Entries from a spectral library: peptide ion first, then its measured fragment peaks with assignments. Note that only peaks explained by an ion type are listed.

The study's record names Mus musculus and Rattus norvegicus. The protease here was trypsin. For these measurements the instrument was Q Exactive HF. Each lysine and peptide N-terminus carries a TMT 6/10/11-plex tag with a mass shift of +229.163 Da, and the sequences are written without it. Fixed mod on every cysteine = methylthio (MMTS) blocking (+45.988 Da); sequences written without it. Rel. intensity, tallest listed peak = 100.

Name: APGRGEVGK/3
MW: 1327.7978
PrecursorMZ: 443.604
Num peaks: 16
112.086 6 imm. R-NH3
155.081 5 internal-PG
230.169 100 intact tag
273.211 21 a1
301.205 43 b1
306.194 4 b4++
326.189 10 b5-NH3++
376.273 24 y1
399.224 11 b6++
433.294 41 y2
455.280 12 b3
514.803 24 y8++
532.363 17 y3
651.374 11 b5-NH3
718.425 15 y5
780.416 15 b6-NH3
Probability: 99%

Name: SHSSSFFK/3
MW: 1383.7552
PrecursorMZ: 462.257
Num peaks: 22
110.071 50 imm. H
120.080 98 imm. F
227.633 44 b2++
230.169 89 intact tag
262.143 28 b3-H2O++
271.148 29 b3++
289.205 18 a1
305.659 21 b4-H2O++
314.664 9 b4++
317.200 43 b1
349.175 30 b5-H2O++
358.180 10 b5++
376.273 90 y1
426.264 24 a2
454.258 56 b2
523.341 100 y2
541.289 13 b3
670.408 28 y3
697.344 13 b5-H2O
715.357 10 b5
757.440 19 y4
844.473 9 y5
Probability: 99%